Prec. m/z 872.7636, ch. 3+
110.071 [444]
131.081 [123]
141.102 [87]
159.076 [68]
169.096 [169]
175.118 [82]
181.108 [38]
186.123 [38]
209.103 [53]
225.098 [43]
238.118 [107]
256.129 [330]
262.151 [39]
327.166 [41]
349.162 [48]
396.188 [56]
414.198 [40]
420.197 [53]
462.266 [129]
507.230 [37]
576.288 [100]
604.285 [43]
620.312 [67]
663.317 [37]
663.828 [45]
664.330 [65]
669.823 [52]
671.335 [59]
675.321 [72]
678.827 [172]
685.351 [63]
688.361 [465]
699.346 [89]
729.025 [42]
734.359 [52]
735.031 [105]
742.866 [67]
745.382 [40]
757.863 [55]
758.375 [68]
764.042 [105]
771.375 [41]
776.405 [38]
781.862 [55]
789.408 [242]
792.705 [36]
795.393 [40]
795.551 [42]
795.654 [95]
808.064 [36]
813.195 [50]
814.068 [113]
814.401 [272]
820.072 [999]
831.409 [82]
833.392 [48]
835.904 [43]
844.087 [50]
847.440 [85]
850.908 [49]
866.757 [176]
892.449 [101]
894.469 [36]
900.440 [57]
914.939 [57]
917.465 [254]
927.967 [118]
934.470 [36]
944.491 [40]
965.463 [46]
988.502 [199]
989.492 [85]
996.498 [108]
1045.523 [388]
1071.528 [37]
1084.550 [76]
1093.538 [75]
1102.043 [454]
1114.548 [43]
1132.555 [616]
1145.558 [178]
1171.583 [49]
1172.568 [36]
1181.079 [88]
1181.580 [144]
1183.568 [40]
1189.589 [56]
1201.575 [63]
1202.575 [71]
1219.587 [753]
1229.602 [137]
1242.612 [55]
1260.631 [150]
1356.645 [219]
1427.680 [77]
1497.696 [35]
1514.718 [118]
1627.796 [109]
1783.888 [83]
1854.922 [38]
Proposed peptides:
  SAPASPNHAGVLSAHSSGAQTPESLSR, probability 0.99
Calculated mass: 2615.2688 Da
Intensity explained: 82%
Backbone bonds with an ion: 21 of 26
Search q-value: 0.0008
Protein match: Forkhead box protein K2 (FOXK2, Q01167)
Position in protein: 369-395
Taxon: Homo sapiens
Measured neutral mass: 2615.269 Da
Matched peaks:
mz,ion
175.118,y1+
262.151,y2+
462.266,y4+
688.361,y6+
789.408,y7+
917.465,y8+
988.502,y9+
1045.523,y10+
1132.555,y11+
1219.587,y12+
1356.645,y13+
678.827,y13++
1427.680,y14+
1514.718,y15+
757.863,y15++
1627.796,y16+
814.401,y16++
1783.888,y18+
892.449,y18++
1854.922,y19+
927.967,y19++
996.498,y20++
1102.043,y22++
1145.558,y23++
1181.079,y24++
1229.602,y25++
820.072,y25+++
159.076,b2+
256.129,b3+
327.166,b4+
414.198,b5+
833.392,b9+
1189.589,b13+
1260.631,b14+
699.346,b15++
742.866,b16++
671.335,y6-NH3+
900.440,y8-NH3+
1114.548,y11-H2O+
1201.575,y12-H2O+
669.823,y13-H2O++
1497.696,y15-NH3+
1093.538,y22-NH3++
238.118,b3-H2O+
396.188,b5-H2O+
1084.550,b12-H2O+
1171.583,b13-H2O+
1172.568,b13-NH3+
1242.612,b14-H2O+
131.081,a2+
866.757,prec-H2O+++
141.102,int. AP-CO
169.096,int. AP
181.108,int. HA-CO
209.103,int. HA
225.098,int. HS
349.162,int. PNH
420.197,int. PNHA
576.288,int. PNHAGV
604.285,int. PASPNH
110.071,H immonium
1181.580,y24++ isotope
1202.575,y12-H2O+ isotope

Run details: The sample derives from Homo sapiens. Sample conditions: material: immunoprecipitated FOXK2 protein; extract: FOXK2 immunoprecipitation, S-Trap digest. For digestion, trypsin was used. Instrument: Orbitrap Fusion Lumos; fragmentation: HCD.